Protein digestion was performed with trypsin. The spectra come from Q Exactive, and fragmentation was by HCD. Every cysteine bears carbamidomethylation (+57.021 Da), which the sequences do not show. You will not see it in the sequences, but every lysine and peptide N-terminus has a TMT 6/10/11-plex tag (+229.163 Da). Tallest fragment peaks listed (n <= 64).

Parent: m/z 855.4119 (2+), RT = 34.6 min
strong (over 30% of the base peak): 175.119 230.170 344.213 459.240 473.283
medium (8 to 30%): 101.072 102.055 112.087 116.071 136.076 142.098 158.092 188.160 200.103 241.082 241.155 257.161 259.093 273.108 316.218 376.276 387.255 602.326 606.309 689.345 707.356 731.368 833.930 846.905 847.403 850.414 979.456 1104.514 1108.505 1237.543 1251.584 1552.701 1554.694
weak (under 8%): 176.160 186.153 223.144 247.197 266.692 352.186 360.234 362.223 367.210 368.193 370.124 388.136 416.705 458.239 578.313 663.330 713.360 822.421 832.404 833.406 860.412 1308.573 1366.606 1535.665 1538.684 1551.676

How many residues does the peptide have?
The peptide is 12 residues long.

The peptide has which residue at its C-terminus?
That is arginine (R).

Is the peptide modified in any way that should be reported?
Yes, methylation on E5.

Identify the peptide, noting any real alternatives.
NDFTE(me)EEEAQVR [90%]

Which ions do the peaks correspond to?
  101.072 Q immonium
  102.055 E immonium
  112.087 R-NH3 immonium
  158.092 y1-NH3
  175.119 y1
  200.103 int. AQ
  230.170 tag ion
  241.082 int. EE-H2O
  257.161 y2-NH3
  259.093 int. EE
  273.108 int. E(me)E
  316.218 a1
  344.213 b1
  370.124 int. EEE-H2O
  388.136 int. EEE
  459.240 b2
  473.283 y4
  578.313 a3
  602.326 y5
  606.309 b3
  689.345 b4-H2O
  707.356 b4
  713.360 y6-H2O
  731.368 y6
  822.421 a5
  832.404 b5-H2O
  846.905 prec-NH3(2+)
  847.403 prec-NH3(2+) isotope
  850.414 b5
  860.412 y7
  979.456 b6
  1104.514 y9
  1108.505 b7
  1237.543 b8
  1251.584 y10
  1308.573 b9
  1366.606 y11

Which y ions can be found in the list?
y1, y4, y5, y6, y7, y9, y10 and y11.